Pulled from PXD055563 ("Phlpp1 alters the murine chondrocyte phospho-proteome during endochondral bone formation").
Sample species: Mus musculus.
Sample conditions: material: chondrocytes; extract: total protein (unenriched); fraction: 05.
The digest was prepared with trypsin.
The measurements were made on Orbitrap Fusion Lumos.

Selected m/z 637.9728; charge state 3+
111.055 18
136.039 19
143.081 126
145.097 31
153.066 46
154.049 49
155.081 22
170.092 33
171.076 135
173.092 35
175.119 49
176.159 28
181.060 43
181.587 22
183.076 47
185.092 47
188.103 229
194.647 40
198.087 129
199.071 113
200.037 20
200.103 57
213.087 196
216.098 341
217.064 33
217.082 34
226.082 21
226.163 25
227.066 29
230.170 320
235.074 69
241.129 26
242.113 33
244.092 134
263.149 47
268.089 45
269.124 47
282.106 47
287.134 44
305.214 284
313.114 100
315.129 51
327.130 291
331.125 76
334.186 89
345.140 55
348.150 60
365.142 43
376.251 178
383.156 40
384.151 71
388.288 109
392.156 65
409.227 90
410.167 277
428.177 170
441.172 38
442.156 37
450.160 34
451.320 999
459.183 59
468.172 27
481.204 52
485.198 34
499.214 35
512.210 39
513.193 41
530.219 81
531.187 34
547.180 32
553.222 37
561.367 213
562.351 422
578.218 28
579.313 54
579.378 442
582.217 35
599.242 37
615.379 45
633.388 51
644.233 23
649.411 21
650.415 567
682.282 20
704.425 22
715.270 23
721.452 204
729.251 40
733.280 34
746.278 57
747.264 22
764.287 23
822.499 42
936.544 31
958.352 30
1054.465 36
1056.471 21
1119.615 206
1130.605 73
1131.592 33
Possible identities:
  NTDQASM(+15.99)PDNTAAQK(+304.21), 99%
Modifications: oxidation on M7 and a TMTpro tag on K15
Formula: C70[13C]7H127N21[15N]2O31S
Matched intensity: 68%
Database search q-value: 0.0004
Observed mass: 1910.897 Da
Residues the ladder does not order: N1-T2, S6-M7, P8-D9
Annotated peaks: 451.32: y1, 226.16: y1++, 579.38: y2, 650.42: y3, 721.45: y4, 822.50: y5, 936.54: y6, 216.10: b2, 331.13: b3, 459.18: b4, 530.22: b5, 764.29: b7, 561.37: y2-H2O, 562.35: y2-NH3, 633.39: y3-NH3, 704.43: y4-NH3, 1130.61: y8-H2O, 1131.59: y8-NH3, 198.09: b2-H2O, 199.07: b2-NH3, 313.11: b3-H2O, 441.17: b4-H2O, 442.16: b4-NH3, 512.21: b5-H2O, 513.19: b5-NH3, 599.24: b6-H2O, 746.28: b7-H2O, 747.26: b7-NH3, 958.35: b9-H2O, 188.10: a2, 143.08: int. AA, 145.10: int. TA-CO, 155.08: int. TA-H2O, 173.09: int. TA, 185.09: int. PD-CO, 200.10: int. QA, 213.09: int. PD, 217.06: int. SM(+15.99)-H2O, 217.08: int. TD, 235.07: int. SM(+15.99), 244.09: int. DQ, 269.12: int. QAS-H2O, 287.13: int. QAS, 315.13: int. DQA, 327.13: int. PDN, 345.14: int. TDQ, 428.18: int. PDNT, 499.21: int. PDNTA, 305.21: intact tag